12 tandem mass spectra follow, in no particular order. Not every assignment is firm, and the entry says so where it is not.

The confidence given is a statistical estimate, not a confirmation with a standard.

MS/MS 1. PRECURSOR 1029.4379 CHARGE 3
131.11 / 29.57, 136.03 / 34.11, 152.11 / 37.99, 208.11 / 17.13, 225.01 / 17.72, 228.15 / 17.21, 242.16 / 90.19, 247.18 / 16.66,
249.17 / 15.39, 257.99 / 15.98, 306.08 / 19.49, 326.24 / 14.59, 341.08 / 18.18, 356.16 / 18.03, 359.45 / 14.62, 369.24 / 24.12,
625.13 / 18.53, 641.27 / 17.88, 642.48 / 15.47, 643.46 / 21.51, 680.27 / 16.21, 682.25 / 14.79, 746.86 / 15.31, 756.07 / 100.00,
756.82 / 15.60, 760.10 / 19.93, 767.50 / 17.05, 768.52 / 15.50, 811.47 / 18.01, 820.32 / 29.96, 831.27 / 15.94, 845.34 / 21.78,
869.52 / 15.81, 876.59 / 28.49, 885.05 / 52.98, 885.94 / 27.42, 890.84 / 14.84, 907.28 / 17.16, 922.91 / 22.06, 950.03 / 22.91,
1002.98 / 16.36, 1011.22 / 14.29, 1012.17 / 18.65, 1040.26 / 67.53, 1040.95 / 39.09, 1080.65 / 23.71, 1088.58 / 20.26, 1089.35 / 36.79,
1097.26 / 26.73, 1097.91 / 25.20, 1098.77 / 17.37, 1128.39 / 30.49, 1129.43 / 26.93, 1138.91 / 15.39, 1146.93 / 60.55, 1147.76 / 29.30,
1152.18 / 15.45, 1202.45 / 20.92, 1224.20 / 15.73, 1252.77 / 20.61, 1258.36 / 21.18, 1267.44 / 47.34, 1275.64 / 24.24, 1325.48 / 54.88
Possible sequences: unidentified

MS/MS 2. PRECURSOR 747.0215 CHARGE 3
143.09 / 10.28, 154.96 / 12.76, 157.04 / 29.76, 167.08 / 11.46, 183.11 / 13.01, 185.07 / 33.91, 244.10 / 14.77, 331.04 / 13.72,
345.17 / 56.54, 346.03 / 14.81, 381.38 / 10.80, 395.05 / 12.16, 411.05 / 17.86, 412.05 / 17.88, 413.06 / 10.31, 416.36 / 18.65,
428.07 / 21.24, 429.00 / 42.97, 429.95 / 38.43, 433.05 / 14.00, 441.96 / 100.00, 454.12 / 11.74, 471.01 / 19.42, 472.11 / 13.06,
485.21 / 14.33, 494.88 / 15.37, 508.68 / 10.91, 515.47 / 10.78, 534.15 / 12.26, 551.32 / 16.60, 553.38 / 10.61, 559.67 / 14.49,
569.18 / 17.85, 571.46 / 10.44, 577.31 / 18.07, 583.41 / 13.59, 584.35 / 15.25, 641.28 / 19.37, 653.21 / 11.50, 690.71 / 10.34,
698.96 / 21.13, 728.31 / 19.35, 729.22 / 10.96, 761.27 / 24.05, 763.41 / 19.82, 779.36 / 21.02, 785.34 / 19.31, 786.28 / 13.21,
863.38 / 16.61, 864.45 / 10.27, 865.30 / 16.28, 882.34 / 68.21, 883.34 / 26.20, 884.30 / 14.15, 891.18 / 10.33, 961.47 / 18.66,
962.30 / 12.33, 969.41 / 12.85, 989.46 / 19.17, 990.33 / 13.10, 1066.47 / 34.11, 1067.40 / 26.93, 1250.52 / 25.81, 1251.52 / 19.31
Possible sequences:
* SRSPSPS(ph)PLPSPSPGSGPSAGPR (65%)
* SRSPS(ph)PSPLPSPSPGSGPSAGPR (20%)
* SRS(ph)PSPSPLPSPSPGSGPSAGPR (10%)
Same sequence; the site is what is uncertain.
Protein match: SH3 and multiple ankyrin repeat domains protein 3 (Shank3, Q4ACU6)
Location: 1634-1656
Species: Mus musculus
Explained peaks (first sequence): 244.10 = b2; 331.04 = b3; 428.07 = b4; 441.96 = y10(2+); 485.21 = y11(2+); 494.88 = b10-H3PO4(2+); 577.31 = y13(2+); 584.35 = y6; 641.28 = y7; 728.31 = y8; 729.22 = y8 13C; 761.27 = b7-H2O; 779.36 = b17-H3PO4(2+) or b7; 785.34 = y9; 863.38 = y18(2+); 882.34 = y10; 883.34 = y10 13C; 969.41 = y11; 989.46 = b9 or y21-H2O(2+); 1066.47 = y12; 1067.40 = y12 13C; 1250.52 = y14; 1251.52 = y14 13C

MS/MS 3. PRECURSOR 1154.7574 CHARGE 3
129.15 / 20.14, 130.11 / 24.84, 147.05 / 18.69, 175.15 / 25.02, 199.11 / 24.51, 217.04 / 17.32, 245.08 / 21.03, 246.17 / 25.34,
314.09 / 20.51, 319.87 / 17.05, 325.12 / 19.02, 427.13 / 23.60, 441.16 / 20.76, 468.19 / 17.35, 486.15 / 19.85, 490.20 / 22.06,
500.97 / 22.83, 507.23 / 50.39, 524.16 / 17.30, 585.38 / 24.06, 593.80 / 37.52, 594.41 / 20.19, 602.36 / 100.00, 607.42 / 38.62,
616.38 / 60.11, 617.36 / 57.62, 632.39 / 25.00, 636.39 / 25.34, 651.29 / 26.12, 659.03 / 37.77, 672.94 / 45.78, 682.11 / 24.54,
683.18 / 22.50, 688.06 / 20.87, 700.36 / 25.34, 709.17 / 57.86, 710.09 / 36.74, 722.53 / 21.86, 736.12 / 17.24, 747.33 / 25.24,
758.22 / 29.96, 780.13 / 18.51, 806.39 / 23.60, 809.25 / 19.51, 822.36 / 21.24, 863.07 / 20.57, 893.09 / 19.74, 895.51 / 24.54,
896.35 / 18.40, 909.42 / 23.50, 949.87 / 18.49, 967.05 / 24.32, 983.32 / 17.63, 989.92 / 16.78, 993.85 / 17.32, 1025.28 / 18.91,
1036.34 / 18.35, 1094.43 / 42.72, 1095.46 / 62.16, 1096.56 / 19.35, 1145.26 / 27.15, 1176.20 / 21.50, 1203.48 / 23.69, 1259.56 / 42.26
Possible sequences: no peptide assigned

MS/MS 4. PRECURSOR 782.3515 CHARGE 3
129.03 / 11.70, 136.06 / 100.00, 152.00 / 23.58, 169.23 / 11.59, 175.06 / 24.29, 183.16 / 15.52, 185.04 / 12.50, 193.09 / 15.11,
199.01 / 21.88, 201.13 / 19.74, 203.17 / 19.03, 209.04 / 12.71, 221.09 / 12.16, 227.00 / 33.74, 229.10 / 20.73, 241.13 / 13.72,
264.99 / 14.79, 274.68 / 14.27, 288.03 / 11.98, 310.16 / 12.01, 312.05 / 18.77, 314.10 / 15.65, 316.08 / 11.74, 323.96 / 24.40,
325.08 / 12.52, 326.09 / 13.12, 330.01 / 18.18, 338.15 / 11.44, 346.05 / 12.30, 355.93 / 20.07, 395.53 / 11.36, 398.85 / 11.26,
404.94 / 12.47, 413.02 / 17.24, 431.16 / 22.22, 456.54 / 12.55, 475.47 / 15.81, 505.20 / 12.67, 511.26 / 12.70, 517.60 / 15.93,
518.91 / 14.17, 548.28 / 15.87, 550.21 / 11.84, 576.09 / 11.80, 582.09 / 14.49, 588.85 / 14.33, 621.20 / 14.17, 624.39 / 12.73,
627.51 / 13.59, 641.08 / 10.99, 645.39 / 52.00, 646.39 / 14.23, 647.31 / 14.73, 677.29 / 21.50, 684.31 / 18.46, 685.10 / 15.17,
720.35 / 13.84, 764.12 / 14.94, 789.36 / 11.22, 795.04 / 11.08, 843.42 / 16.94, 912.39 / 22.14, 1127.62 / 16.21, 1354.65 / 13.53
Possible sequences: unknown

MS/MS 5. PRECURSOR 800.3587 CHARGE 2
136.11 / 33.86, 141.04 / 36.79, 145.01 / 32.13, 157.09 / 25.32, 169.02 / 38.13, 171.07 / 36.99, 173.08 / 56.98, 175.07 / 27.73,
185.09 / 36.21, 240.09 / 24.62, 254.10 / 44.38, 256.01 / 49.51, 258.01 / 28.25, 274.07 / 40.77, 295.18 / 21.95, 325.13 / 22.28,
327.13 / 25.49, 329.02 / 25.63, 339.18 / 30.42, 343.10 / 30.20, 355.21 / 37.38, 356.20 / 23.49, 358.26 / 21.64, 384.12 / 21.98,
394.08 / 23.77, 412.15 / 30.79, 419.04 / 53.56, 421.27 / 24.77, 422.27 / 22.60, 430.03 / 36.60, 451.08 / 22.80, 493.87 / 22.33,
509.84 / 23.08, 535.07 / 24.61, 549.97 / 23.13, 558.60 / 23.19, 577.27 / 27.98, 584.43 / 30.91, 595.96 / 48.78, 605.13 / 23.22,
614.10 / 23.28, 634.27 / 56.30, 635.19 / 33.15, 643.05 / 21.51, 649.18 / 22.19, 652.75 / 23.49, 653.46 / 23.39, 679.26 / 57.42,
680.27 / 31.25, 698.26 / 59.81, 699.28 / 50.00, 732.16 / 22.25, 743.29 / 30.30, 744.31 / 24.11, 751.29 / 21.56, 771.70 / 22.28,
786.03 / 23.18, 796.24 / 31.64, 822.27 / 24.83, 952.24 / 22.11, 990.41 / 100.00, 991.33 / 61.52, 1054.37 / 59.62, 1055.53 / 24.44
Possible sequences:
* TATSSPASTPLS(ph)PM(ox)R (95%)
Molecular formula: C62H107N18O27PS
Explained intensity: 23%
Cleavages seen: 5 of 14
Protein match: Ribosomal RNA processing protein 1 homolog B (Rrp1b, Q91YK2)
Location: 694-708
Species: Mus musculus
Stretches of unproven order: T1-A2, S4-T9, P10-S12, P13-M14
Explained peaks: 145.01 = a2; 157.09 = y1-H2O; 173.08 = b2; 175.07 = y1; 256.01 = b3-H2O; 274.07 = b3; 343.10 = b4-H2O; 419.04 = y3; 698.26 = y6-H3PO4; 751.29 = parent-H3PO4(2+); 796.24 = y6; 1054.37 = y10-H3PO4

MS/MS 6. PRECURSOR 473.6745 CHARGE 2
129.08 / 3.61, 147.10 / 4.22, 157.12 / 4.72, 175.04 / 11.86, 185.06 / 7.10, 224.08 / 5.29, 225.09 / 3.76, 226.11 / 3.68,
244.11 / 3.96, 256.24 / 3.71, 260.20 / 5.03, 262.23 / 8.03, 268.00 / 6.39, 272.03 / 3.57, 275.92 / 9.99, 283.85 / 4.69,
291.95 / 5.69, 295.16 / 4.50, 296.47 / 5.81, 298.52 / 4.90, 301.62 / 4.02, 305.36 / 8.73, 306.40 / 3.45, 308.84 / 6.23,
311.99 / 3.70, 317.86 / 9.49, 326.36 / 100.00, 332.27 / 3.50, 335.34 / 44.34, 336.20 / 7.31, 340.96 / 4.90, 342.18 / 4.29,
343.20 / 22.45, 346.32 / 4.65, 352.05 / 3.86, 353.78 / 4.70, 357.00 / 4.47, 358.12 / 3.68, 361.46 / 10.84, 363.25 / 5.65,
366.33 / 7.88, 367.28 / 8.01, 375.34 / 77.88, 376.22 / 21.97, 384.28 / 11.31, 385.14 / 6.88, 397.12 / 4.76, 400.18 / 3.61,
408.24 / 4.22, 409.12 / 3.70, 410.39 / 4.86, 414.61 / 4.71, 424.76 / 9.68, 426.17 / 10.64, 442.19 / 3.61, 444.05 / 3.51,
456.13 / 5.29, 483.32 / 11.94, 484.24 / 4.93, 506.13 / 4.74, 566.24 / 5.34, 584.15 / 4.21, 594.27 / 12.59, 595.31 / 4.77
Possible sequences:
* S(ph)PTGT(ph)PAR (90%)
* S(ph)PT(ph)GTPAR (5%)
Same sequence; the site is what is uncertain.
Molecular formula: C32H57N11O18P2
Explained intensity: 13%
Cleavages seen: 2 of 7
Protein match: Transformer-2 protein homolog alpha (Tra2a, Q6PFR5)
Location: 20-27
Species: Mus musculus
Stretches of unproven order: S1-T5, P6-A7
Explained peaks (first sequence): 175.04 = y1; 268.00 = b3-H3PO4; 343.20 = y3; 424.76 = parent-H3PO4(2+); 426.17 = y4-H3PO4; 483.32 = y5-H3PO4; 484.24 = y5-H3PO4 13C

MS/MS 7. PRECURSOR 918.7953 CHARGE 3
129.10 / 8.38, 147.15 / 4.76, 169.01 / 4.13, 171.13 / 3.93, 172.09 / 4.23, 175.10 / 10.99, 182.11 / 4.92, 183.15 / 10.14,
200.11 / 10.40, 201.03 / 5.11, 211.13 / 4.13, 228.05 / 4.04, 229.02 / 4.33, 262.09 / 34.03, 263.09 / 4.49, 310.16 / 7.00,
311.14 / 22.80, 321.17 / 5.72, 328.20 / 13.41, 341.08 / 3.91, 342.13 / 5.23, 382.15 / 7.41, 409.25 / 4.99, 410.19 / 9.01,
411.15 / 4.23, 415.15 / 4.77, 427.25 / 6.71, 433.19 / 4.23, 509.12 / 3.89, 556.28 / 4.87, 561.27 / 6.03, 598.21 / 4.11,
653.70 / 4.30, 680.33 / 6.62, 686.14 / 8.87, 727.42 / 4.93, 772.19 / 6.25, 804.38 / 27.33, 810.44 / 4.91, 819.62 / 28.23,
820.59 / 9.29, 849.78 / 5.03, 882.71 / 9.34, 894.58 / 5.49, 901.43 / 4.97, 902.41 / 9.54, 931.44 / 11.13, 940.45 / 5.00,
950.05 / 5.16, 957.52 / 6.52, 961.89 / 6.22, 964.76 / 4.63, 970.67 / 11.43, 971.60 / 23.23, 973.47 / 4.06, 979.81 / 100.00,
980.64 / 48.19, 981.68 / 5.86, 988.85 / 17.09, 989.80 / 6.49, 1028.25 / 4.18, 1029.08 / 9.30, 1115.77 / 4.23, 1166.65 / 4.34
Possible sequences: none found

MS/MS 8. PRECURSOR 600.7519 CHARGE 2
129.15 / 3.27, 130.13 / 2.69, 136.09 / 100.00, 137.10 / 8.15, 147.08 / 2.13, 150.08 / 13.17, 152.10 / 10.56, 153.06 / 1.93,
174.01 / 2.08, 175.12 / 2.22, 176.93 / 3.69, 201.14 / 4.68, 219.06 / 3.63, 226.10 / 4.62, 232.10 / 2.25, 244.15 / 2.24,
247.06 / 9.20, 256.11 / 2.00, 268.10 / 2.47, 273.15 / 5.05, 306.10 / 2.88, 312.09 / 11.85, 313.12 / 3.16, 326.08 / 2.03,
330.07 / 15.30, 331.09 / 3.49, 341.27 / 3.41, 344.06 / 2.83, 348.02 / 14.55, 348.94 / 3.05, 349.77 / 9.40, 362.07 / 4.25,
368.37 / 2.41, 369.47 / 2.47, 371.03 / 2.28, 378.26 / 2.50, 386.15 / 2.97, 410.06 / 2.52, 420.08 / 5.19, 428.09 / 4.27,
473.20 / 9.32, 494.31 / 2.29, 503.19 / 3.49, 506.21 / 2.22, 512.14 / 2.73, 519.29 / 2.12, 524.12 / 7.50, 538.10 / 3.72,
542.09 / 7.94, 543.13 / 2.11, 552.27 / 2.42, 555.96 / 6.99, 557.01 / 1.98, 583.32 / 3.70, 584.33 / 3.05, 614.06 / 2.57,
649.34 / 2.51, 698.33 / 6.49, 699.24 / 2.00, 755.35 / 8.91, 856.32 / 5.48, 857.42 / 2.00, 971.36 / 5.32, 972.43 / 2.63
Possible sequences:
* MDTGPQSLS(ph)GK (98%)
Molecular formula: C45H78N13O21PS
Explained intensity: 28%
Cleavages seen: 4 of 10
Protein match: General transcription factor IIF subunit 1 (Gtf2f1, Q3THK3)
Location: 425-435
Species: Mus musculus
Stretches of unproven order: M1-D2, G4-L8, S9-G10
Explained peaks: 129.15 = y1-H2O; 147.08 = y1; 219.06 = a2; 247.06 = b2; 273.15 = y3-H3PO4; 330.07 = b3-H2O; 348.02 = b3; 349.77 = y7-H3PO4(2+); 371.03 = y3; 386.15 = y4-H3PO4; 473.20 = y5-H3PO4; 698.33 = y7-H3PO4; 755.35 = y8-H3PO4; 856.32 = y9-H3PO4; 857.42 = y9-H3PO4 13C; 971.36 = y10-H3PO4; 972.43 = y10-H3PO4 13C

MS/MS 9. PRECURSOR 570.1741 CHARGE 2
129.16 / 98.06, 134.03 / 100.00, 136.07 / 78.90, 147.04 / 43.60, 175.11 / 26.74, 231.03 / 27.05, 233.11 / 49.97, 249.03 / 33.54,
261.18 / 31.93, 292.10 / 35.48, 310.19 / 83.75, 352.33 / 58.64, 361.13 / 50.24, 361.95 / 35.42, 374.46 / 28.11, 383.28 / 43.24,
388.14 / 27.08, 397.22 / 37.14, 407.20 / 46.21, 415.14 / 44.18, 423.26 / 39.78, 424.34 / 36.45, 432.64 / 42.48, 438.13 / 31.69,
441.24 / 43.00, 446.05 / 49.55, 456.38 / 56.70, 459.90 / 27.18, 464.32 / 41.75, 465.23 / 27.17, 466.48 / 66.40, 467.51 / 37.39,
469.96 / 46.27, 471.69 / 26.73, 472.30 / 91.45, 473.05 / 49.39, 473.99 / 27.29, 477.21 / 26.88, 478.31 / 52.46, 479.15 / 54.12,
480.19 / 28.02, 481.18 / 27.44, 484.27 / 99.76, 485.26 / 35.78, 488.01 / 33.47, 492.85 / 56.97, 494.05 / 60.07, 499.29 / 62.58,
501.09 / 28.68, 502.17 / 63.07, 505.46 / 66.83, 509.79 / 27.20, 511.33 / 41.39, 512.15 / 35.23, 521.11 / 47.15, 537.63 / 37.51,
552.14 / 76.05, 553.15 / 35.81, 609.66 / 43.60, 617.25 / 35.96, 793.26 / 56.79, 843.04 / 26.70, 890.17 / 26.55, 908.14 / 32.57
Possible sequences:
* KYDSDS(ph)DDD (95%)
Molecular formula: C41H59N10O26P
Explained intensity: 17%
Cleavages seen: 4 of 8
Protein match: Thioredoxin domain-containing protein 9 (Txndc9, Q9CQ79)
Location: 218-226
Species: Mus musculus
Stretches of unproven order: K1-Y2, S4-D7
Explained peaks: 134.03 = y1; 136.07 = immonium Y; 231.03 = y2-H2O; 249.03 = y2; 292.10 = b2; 397.22 = b7-H3PO4(2+); 407.20 = b3; 477.21 = b4-NH3; 521.11 = parent-H3PO4(2+); 793.26 = b7-H3PO4

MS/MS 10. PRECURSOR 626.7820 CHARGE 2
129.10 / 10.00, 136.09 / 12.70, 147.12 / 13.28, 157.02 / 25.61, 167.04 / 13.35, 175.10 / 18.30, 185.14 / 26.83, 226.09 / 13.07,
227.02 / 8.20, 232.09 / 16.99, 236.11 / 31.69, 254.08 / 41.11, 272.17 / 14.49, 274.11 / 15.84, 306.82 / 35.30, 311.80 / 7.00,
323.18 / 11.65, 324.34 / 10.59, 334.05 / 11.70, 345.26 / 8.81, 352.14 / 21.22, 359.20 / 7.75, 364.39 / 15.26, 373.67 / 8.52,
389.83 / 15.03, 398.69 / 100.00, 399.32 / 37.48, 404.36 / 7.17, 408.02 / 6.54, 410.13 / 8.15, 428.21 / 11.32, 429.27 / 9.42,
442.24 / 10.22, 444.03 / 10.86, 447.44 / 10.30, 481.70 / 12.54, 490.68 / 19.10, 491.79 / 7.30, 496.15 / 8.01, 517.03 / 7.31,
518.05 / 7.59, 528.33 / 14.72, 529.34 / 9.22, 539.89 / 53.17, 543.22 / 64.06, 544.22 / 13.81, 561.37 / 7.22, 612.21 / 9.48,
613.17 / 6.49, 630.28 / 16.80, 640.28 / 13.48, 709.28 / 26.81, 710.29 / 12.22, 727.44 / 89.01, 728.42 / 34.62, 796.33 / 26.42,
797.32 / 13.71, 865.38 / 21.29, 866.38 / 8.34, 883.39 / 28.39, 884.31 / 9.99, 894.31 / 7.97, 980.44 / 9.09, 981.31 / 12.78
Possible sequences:
* SSPSS(ph)PSPTLGR (98%)
Molecular formula: C48H82N15O22P
Explained intensity: 61%
Cleavages seen: 8 of 11
Protein match: Transmembrane protein 245 (Tmem245, B1AZA5)
Location: 323-334
Species: Mus musculus
Stretches of unproven order: P8-T9, G11-R12
Explained peaks: 147.12 = a2; 157.02 = b2-H2O; 175.10 = b2 or y1; 232.09 = y2; 254.08 = b3-H2O; 272.17 = b3; 306.82 = y6-H2O(2+) or b7-H3PO4(2+); 345.26 = y3; 359.20 = b4; 364.39 = y7(2+); 398.69 = y8-H3PO4(2+); 428.21 = b5-H3PO4; 442.24 = y9-H3PO4(2+); 539.89 = y10(2+); 543.22 = y5; 544.22 = y5 13C; 612.21 = b7-H3PO4; 630.28 = y6; 709.28 = b8-H3PO4; 727.44 = y7; 728.42 = y7 13C; 796.33 = y8-H3PO4; 797.32 = y8-H3PO4 13C; 883.39 = y9-H3PO4; 884.31 = y9-H3PO4 13C; 894.31 = y8; 980.44 = b11-H3PO4 or y10-H3PO4; 981.31 = y9

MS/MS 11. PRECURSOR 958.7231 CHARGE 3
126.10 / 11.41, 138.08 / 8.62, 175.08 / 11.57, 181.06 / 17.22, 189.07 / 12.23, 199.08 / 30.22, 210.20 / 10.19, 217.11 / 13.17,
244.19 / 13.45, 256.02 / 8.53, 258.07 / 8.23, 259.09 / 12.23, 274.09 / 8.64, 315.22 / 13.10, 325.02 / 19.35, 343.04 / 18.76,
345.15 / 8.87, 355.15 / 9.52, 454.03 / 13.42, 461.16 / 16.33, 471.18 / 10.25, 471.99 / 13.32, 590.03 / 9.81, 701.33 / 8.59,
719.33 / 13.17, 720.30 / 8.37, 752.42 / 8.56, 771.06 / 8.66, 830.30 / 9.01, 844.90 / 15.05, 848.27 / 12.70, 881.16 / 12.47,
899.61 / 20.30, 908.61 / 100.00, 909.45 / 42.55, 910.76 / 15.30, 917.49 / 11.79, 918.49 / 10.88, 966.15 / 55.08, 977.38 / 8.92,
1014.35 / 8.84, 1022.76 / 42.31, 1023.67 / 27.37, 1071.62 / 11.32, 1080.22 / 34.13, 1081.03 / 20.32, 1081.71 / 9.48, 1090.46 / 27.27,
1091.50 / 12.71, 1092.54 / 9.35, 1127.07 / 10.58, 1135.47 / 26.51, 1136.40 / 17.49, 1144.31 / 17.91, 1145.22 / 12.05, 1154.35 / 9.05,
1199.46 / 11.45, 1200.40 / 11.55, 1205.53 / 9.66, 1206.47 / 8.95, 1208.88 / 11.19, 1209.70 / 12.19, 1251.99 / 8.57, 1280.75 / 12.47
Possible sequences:
* ESGSEQDLDGAGERAS(ph)DLEEEENATR (99%)
Molecular formula: C108H173N34O56P
Explained intensity: 49%
Cleavages seen: 10 of 25
Protein match: Zinc finger CCCH domain-containing protein 18 (Zc3h18, Q0P678)
Location: 30-55
Species: Mus musculus
Stretches of unproven order: E1-S2, S4-D7, L8-S16, N23-T25
Explained peaks: 175.08 = y1; 189.07 = a2; 199.08 = b2-H2O; 217.11 = b2; 256.02 = b3-H2O; 258.07 = y2-H2O; 259.09 = y2-NH3; 274.09 = b3; 343.04 = b4-H2O; 461.16 = y4; 701.33 = y6-H2O; 719.33 = y6; 830.30 = y7-H2O; 848.27 = y7; 908.61 = y17-H3PO4(2+); 966.15 = y18-H3PO4(2+); 977.38 = y8; 1022.76 = y19-H3PO4(2+); 1071.62 = y19(2+); 1080.22 = y20-H3PO4(2+); 1090.46 = y9; 1091.50 = y9 13C; 1205.53 = y10; 1206.47 = y10 13C; 1251.99 = y23-H3PO4(2+); 1280.75 = y24-H3PO4(2+)

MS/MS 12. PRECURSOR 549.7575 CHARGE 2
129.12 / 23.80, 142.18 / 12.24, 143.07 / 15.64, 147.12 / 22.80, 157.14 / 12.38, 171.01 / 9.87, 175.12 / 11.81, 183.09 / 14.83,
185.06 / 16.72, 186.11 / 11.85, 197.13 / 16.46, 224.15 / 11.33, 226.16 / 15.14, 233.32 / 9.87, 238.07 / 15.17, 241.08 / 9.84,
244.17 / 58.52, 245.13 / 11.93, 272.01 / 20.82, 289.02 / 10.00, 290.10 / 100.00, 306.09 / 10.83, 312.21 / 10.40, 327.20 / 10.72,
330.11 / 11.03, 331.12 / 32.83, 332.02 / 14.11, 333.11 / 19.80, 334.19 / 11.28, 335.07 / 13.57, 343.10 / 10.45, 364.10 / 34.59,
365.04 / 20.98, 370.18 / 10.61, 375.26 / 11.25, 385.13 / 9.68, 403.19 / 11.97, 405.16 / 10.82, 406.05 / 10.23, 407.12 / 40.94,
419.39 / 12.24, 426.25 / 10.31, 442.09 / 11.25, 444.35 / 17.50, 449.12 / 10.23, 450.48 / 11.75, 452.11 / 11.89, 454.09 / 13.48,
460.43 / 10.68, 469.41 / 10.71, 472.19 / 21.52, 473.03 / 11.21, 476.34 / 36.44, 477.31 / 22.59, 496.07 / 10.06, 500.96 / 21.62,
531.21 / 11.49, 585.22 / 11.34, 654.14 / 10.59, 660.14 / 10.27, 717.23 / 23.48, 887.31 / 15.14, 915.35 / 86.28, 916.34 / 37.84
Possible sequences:
* LS(ph)TGSELSPK (95%)
Molecular formula: C43H76N11O20P
Explained intensity: 24%
Cleavages seen: 5 of 9
Protein match: MAP7 domain-containing protein 1 (Map7d1, A2AJI0)
Location: 453-462
Species: Mus musculus
Stretches of unproven order: L1-T3, G4-E6
Explained peaks: 129.12 = y1-H2O; 147.12 = y1; 183.09 = b2-H3PO4; 226.16 = y2-H2O; 244.17 = y2; 331.12 = y3; 364.10 = b3-H2O; 426.25 = y4-H2O; 444.35 = y4; 500.96 = parent-H3PO4(2+); 717.23 = y7; 887.31 = y9-H3PO4

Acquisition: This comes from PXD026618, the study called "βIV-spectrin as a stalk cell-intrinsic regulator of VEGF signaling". The analysed material came from Mus musculus. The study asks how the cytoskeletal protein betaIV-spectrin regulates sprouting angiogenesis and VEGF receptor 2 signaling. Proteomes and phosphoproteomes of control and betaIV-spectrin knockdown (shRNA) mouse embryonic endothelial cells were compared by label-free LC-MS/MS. Acquired on Orbitrap Fusion Lumos. The fragment scans are low resolution (about ±0.5 m/z).